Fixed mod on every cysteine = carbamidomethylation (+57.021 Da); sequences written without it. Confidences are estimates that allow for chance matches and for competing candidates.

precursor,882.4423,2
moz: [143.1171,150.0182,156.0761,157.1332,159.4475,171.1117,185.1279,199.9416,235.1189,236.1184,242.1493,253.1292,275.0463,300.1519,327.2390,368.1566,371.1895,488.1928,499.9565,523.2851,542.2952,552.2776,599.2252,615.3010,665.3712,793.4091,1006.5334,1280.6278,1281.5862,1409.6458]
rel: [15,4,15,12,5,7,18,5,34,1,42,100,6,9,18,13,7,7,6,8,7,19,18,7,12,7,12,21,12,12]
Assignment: ALGIEGGCNVQLALDPH [very high]
Modifications: only the fixed ones
Chemical formula: C75H122N22O25S
Backbone bonds with an ion: 8 of 16
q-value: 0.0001
Protein: Carbamoyl phosphate synthase large chain (carB, P63739)
Precursor neutral mass: 1762.870 Da
Identified fragments:
m/z 143.1171: int LG-CO
m/z 156.0761: y1
m/z 157.1332: a2
m/z 171.1117: int LG
m/z 185.1279: b2
m/z 235.1189: y2-H2O
m/z 242.1493: b3
m/z 253.1292: y2
m/z 368.1566: y3
m/z 523.2851: b6-H2O
m/z 552.2776: y5
m/z 1006.5334: y9
m/z 1409.6458: y13

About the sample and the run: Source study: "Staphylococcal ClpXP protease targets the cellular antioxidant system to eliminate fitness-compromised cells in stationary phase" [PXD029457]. The material is from Staphylococcus aureus. The proteins underwent trypsin digestion. Acquisition was done on Orbitrap Fusion Lumos.